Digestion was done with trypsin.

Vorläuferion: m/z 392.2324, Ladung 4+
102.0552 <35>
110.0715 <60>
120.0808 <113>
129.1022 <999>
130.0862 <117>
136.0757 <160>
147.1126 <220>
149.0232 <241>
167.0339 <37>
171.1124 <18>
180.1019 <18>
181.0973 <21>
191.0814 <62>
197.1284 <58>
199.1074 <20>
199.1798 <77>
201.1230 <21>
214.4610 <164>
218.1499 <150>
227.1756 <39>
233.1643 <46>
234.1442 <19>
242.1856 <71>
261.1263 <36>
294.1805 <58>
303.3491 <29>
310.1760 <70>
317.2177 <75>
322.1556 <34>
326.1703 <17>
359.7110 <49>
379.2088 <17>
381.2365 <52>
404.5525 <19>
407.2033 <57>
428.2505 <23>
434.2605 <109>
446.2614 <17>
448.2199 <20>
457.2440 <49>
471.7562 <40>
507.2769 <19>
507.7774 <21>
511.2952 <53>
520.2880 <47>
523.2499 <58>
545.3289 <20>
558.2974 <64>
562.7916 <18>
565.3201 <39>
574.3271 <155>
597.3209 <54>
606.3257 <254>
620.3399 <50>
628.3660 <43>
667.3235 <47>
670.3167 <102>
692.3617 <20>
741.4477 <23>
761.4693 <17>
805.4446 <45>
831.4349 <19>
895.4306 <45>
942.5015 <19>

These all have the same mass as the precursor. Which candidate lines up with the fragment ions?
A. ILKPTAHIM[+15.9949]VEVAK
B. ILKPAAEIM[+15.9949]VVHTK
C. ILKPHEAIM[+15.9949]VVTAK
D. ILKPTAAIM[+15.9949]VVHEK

Result: A, ILKPTAHIM[+15.9949]VEVAK. Match counts for b and y ions: 16 for A, 4 for B, 7 for C and 7 for D.

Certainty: confident, 99%
Ions assigned:
m/z 102.0552: imm(E)
m/z 110.0715: imm(H)
m/z 129.1022: y1-H2O
m/z 130.0862: y1-NH3
m/z 147.1126: y1
m/z 199.1798: a2
m/z 201.1230: y2-NH3
m/z 218.1499: y2
m/z 227.1756: b2
m/z 317.2177: y3
m/z 381.2365: b7++
m/z 404.5525: y11+++
m/z 407.2033: internal PTAH
m/z 428.2505: y4-H2O
m/z 446.2614: y4
m/z 471.7562: y8++
m/z 507.2769: y9++
m/z 507.7774: y9++ iso1
m/z 511.2952: b9++
m/z 520.2880: internal PTAHI
m/z 545.3289: y5
m/z 574.3271: y11-CH4SO++
m/z 597.3209: y11-H2O++
m/z 606.3257: y11++
m/z 628.3660: y6-CH4SO
m/z 667.3235: internal PTAHIM[+15.9949]
m/z 692.3617: y6
m/z 741.4477: y7-CH4SO
m/z 761.4693: b7
m/z 805.4446: y7
m/z 942.5015: y8